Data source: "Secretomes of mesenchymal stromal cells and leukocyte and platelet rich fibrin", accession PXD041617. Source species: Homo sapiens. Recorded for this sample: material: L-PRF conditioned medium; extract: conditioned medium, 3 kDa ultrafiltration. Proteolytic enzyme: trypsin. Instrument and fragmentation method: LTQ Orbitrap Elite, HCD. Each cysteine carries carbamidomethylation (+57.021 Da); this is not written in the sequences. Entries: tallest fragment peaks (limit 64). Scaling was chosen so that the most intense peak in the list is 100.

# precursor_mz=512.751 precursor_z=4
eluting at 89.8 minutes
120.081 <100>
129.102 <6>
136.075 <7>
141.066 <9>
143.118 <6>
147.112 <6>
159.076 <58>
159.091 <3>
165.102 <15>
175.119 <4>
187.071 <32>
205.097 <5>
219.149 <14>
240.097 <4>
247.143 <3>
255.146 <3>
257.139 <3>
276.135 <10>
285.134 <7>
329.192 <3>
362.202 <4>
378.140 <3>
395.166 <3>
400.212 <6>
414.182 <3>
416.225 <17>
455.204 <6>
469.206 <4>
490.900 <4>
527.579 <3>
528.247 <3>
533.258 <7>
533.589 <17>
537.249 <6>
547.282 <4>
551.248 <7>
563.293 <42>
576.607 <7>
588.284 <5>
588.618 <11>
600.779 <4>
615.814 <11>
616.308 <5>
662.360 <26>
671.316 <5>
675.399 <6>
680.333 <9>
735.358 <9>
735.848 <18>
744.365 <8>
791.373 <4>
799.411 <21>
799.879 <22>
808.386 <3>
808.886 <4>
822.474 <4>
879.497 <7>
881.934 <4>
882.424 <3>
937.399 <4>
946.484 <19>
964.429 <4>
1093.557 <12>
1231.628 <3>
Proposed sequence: DAVFQQEHFFHVFSGPR
Match confidence: near certain, 99%
Modified residues: none
Calculated mass: 2046.9700 Da
Intensity explained: 74%
Bonds covered: 14 of 16
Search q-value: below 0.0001
Protein: Neutrophil collagenase (MMP8, P22894)
Residues: 425-441
Protein's organism: Homo sapiens
Order taken from the database: D1-A2, G15-P16
Assigned peaks: imm F at 120.081; a2 at 159.076; y3++ at 165.102; y1 at 175.119; b2 at 187.071; int(VF-CO) at 219.149; int(VF) at 247.143; y2-NH3 at 255.146; int(HF-CO) at 257.139; int(FQ) at 276.135; int(HF) at 285.134; y3 at 329.192; int(QEH) at 395.166; y7++ at 400.212; y4 at 416.225; b8-H2O++ at 469.206; y9++ at 547.282; y5 at 563.293; y14+++ at 588.284; y10++ at 615.814; y6 at 662.360; b6-H2O at 671.316; y11++ at 680.333; y12-H2O++ at 735.358; y12-NH3++ at 735.848; y12++ at 744.365; y7 at 799.411; y13-NH3++ at 799.879; y13++ at 808.386; y13++ isotope at 808.886; y14++ at 881.934; y8 at 946.484; y9 at 1093.557